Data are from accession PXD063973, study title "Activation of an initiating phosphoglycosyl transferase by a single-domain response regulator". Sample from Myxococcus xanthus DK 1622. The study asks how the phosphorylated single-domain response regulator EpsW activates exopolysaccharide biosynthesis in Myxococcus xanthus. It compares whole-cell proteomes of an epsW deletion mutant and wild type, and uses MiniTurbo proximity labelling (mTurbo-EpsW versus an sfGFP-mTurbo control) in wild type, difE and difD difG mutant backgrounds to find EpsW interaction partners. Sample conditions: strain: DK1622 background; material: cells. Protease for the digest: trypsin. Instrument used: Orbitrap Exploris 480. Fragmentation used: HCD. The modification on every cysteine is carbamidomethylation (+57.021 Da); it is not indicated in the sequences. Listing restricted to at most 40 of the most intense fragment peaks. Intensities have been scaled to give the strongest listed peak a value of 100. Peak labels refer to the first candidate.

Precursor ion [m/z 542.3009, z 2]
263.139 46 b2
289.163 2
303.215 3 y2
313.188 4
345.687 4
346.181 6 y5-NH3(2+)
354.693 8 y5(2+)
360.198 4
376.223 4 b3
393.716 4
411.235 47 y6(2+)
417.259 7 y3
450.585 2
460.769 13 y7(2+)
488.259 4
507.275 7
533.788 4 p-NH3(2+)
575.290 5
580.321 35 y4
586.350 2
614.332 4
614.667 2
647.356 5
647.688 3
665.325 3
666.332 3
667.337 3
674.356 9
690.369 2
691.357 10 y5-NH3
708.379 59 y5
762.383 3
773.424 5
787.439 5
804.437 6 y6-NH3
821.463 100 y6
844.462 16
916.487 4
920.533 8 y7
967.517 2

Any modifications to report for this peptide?
No, nothing to report.

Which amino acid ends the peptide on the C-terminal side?
Arginine, i.e. R.

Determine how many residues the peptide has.
The peptide is 8 residues long.

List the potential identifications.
{"YVIQYNKR": "near certain"}

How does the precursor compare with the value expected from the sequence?
Error 0.0 ppm vs. calculated m/z 542.3009.

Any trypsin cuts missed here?
The chain stayed uncut after K7, which makes 1.

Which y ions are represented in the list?
y2, y3, y4, y5, y6 and y7.